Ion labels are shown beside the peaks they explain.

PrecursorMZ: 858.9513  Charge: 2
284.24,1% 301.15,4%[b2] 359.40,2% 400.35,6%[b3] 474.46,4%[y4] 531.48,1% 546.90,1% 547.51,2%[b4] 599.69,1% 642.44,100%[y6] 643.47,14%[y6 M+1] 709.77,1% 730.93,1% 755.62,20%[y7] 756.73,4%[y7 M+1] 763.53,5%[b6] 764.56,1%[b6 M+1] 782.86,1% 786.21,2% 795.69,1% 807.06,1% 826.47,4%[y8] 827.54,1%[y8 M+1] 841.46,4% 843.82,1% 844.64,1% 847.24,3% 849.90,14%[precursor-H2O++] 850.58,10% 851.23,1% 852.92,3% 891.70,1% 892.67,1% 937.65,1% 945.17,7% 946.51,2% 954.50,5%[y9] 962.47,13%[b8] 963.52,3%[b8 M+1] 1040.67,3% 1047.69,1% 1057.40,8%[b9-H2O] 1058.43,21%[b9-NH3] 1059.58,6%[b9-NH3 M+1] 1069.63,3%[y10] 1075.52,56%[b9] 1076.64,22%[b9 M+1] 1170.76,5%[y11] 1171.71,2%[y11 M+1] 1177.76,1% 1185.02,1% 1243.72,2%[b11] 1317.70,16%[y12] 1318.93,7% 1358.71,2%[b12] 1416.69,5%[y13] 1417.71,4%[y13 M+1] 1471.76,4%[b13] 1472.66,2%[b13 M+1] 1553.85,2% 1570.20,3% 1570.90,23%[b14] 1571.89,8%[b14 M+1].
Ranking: {"NWVFTDQALPADLVK": 0.99}
Mods: none | Elemental formula: C80H121N19O23 | Theoretical neutral mass: 1715.8883 Da | Mass error: -0.1 ppm | Matched intensity: 85% | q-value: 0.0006 | Precursor neutral mass: 1715.888 Da | Order taken from the database: N1-W2, P10-A11

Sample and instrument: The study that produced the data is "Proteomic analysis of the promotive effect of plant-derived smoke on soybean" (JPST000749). Conditions of this sample: organism: Glycine max (soybean). Peptides were generated by digestion with trypsin. The experiment used LTQ Orbitrap as its mass spectrometer. Fragment m/z values are accurate only to about 0.5.